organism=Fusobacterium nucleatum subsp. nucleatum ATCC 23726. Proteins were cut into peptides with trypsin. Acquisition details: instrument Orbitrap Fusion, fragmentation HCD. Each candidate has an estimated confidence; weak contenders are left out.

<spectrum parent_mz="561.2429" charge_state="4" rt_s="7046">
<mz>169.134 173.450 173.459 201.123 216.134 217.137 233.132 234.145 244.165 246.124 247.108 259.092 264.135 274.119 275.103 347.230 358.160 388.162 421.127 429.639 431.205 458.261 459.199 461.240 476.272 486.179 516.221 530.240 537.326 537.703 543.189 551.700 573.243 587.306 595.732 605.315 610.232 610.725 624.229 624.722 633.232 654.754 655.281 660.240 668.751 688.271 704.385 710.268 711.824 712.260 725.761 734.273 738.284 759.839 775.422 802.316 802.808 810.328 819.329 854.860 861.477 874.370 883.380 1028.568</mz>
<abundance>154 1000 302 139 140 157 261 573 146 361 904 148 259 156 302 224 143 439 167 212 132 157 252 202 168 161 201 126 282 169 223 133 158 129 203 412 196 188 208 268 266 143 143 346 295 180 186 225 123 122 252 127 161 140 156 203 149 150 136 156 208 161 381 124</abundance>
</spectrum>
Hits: no confident match
Measured neutral mass: 2240.942 Da